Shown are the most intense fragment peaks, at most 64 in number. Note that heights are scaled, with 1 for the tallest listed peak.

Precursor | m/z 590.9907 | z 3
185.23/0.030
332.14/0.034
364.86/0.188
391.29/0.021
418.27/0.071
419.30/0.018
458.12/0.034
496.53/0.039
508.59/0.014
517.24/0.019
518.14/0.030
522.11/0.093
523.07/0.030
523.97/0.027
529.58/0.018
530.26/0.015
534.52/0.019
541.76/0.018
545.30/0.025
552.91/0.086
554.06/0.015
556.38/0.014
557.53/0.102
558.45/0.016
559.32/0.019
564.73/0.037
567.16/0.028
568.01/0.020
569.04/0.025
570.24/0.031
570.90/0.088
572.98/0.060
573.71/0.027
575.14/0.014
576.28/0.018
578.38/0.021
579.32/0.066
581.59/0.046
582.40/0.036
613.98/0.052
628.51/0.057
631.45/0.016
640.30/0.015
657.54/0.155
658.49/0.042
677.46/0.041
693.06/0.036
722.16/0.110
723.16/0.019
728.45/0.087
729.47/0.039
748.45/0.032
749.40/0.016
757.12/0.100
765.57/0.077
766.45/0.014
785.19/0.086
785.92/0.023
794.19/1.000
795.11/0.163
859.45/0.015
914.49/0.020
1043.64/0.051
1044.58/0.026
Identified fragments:
mz,ion
418.27,y4
728.45,y7 +PNV
364.86,y7 2+
522.11,y10 2+ +KGE
557.53,y11 2+ +A
613.98,y12 2+ +L
657.54,y13 2+ +S
722.16,y14 2+ +E
765.57,y15 2+ +S
794.19,y16 2+ +G
185.23,b2 +AI
545.30,b6
1043.64,b11
570.90,b12 2+ +P
677.46,b14 2+ +NV
785.19,y16-H2O 2+
419.30,y4 isotope
1044.58,b11 isotope
First choice: AIGSESLAKGEPNVSVGR
Chance of being right: 0.99
Lower-ranked matches: none
Mods: none
Elemental formula: C74H127N23O27
Calculated monoisotopic mass: 1769.9272 Da
Matched intensity: 60%
Cleavages seen: 10 of 17
Measured neutral mass: 1769.950 Da
Order taken from the database: A1-I2, K9-E11, N13-V14, S15-R18

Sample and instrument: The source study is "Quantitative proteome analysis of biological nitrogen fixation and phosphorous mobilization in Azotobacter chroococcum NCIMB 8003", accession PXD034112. Sample details: organism: Azotobacter chroococcum; strain: NCIMB 8003; material: cells. The digesting enzyme was trypsin. The measurements used Orbitrap Fusion as the mass spectrometer and CID for fragmentation. Fragment m/z values are accurate only to about 0.5.